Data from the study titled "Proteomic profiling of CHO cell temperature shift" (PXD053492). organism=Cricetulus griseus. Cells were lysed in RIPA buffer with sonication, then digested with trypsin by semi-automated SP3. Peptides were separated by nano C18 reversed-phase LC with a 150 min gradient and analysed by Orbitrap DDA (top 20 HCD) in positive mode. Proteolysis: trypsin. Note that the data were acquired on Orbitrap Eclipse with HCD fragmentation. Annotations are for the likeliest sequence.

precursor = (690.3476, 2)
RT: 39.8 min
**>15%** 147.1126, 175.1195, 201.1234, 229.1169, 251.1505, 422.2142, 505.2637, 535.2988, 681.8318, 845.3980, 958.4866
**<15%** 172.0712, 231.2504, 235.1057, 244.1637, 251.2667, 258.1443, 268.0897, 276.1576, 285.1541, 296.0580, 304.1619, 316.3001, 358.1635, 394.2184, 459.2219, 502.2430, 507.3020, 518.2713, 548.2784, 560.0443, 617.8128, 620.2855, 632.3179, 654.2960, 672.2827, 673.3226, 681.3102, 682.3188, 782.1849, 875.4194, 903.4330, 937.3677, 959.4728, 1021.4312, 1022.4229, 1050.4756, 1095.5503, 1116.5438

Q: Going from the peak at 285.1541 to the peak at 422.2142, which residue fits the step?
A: gap=137.0601; residue=histidine (H); residue mass=137.0589

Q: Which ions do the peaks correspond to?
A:
147.1126 y1
276.1576 y2
505.2637 y4
620.2855 y5
845.3980 y7
958.4866 y8
1095.5503 y9
548.2784 y9++
172.0712 b2
285.1541 b3
422.2142 b4
535.2988 b5
258.1443 y2-H2O
518.2713 b5-NH3
959.4728 b9-NH3
394.2184 a4
507.3020 a5
681.8318 p-NH3++
251.1505 int LH

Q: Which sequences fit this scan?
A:
- NGLHLPQDTQEK: 0.99

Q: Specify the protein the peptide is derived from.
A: Thimet oligopeptidase (I79_013857, G3HSM3), residues 152 to 163 (other genes whose proteins hold it: 1).

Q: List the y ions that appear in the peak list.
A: y1, y2, y4, y5, y7, y8 and y9.

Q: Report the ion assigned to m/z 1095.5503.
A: m/z: 1095.5503 | Ion: y9 | Description: the last 9 residues (HLPQDTQEK), charge 1+